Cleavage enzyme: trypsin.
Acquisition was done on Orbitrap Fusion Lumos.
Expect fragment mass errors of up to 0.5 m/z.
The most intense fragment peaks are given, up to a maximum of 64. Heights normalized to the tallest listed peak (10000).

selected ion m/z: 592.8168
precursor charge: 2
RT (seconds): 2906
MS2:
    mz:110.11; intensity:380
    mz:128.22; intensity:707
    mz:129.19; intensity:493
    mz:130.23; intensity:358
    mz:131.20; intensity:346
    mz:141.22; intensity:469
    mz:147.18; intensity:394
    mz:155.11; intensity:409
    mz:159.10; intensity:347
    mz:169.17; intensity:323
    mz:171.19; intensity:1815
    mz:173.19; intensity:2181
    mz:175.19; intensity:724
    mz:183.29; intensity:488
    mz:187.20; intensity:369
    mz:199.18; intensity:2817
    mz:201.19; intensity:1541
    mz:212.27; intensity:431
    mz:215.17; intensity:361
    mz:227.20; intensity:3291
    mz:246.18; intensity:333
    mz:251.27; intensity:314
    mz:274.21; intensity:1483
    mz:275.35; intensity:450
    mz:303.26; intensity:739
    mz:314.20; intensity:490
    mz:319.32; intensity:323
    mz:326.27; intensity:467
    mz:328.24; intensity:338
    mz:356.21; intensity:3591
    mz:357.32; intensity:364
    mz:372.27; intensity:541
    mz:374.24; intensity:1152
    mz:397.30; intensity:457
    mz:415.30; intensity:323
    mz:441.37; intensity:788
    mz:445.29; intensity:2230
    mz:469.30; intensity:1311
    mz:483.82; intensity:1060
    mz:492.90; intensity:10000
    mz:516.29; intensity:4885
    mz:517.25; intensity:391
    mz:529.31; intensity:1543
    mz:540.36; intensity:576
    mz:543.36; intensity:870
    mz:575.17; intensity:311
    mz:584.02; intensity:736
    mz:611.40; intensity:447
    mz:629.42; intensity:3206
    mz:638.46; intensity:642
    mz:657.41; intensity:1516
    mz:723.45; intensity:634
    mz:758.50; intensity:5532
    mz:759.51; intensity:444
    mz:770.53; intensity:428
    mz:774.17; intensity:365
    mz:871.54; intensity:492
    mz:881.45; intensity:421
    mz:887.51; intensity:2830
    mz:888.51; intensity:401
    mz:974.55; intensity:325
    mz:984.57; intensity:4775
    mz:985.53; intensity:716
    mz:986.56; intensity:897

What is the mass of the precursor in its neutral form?
Neutral mass: 1183.619 Da; formula: (m/z − 1.00728) × 2.

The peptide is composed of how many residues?
Residue count: 12.

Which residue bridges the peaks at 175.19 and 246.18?
It works out to 70.99, which fits alanine (A) (residue mass 71.04).

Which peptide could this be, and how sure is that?
VTPEEIAAAGAR
Confidence: 99%

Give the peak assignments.
y10++ at 492.90; y8 at 758.50; y6 at 516.29; y10 at 984.57; y4-H2O at 356.21; y7 at 629.42; y9 at 887.51; y5 at 445.29; a2 at 173.19; b2 at 201.19; y4 at 374.24; y10-H2O++ at 483.82; y11++ at 543.36; y3 at 303.26; y1 at 175.19; y10 iso1 at 985.53; b2-H2O at 183.29; y7-H2O at 611.40; y8 iso1 at 759.51; y9 iso1 at 888.51; y6 iso1 at 517.25; y2 at 246.18

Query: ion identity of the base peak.
The peak at m/z 492.90 comes from y10++, that is, the last 10 residues (PEEIAAAGAR), charge 2+.

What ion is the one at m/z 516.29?
At m/z 516.29 the ion is y6, which denotes the last 6 residues (AAAGAR), charge 1+.

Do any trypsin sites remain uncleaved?
The peptide contains none.

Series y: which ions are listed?
y1, y2, y3, y4, y5, y6, y7, y8, y9, y10 and y11.